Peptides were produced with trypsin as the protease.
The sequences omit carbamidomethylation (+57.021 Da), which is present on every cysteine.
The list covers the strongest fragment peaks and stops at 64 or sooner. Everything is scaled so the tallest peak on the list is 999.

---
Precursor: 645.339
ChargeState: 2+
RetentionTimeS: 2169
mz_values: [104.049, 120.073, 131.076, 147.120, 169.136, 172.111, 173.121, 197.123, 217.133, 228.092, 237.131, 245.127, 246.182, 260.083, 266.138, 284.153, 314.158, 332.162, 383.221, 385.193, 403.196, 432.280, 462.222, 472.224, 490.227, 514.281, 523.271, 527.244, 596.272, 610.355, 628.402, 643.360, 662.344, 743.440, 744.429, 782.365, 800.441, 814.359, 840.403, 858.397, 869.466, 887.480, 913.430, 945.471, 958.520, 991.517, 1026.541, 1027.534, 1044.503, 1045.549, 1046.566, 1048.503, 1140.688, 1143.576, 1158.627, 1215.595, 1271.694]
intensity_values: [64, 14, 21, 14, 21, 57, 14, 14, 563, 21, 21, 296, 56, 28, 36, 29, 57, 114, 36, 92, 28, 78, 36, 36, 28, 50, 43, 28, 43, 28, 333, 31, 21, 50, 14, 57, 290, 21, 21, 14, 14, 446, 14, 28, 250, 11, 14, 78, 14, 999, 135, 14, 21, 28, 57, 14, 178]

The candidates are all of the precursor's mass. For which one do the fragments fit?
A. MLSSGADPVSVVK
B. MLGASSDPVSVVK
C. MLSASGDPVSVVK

C, which is MLSASGDPVSVVK. The b and y ion matches total 14 for A, 12 for B and 17 for C.

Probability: 0.99
Annotation:
246.18: y2
432.28: y4
628.40: y6
743.44: y7
800.44: y8
887.48: y9
958.52: y10
1045.55: y11
523.27: y11++
1158.63: y12
245.13: b2
332.16: b3
403.20: b4
490.23: b5
858.40: b9
1044.50: b11
1143.58: b12
869.47: y9-H2O
1027.53: y11-H2O
514.28: y11-H2O++
314.16: b3-H2O
385.19: b4-H2O
472.22: b5-H2O
840.40: b9-H2O
217.13: a2
169.14: internal-PV-CO
197.12: internal-PV
260.08: internal-SGD
383.22: internal-PVSV
1046.57: y11 isotope